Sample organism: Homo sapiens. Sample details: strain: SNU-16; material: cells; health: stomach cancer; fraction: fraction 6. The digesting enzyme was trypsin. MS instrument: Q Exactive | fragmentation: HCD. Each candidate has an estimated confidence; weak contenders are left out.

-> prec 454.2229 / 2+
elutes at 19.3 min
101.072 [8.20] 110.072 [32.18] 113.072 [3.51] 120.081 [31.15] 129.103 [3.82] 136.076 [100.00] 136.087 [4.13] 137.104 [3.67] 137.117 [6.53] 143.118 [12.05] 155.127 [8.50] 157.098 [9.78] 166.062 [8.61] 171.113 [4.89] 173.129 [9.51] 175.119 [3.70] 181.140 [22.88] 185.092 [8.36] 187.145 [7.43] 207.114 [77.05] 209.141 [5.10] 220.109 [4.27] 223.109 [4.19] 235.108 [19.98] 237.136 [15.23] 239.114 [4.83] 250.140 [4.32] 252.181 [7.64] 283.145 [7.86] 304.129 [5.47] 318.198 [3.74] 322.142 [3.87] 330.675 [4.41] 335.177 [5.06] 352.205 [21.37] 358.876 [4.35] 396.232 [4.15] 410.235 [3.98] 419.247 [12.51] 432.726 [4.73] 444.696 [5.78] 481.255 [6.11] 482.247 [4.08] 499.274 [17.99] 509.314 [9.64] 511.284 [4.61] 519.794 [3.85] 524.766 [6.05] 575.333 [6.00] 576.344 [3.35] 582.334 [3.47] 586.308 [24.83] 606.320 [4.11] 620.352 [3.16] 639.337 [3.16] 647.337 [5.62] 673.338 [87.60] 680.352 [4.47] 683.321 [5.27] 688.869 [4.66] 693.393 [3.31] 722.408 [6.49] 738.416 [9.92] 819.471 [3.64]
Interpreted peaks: y1+ +R[Label:13C(6)] (181.140) | y4+ +GGG (352.205) | y5+ +F (499.274) | y5++ (250.140) | y6+ +S (586.308) | y7+ +S (673.338) | b2+ +AY (235.108) | b3+ +S (322.142) | y4-NH3+ (335.177) | y5-NH3+ (482.247) | b3-H2O+ (304.129) | a2+ (207.114) | F immonium (120.081) | Y immonium (136.076)
Top candidate: AYSSFGGGR[Label:13C(6)]
Certainty: 99%
PTMs: a heavy SILAC label on R9; Elemental formula: C33[13C]6H56N12O13; Monoisotopic mass: 906.4291 Da; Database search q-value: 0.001; Source protein: Eukaryotic translation initiation factor 4H (EIF4H, Q15056); Organism: Homo sapiens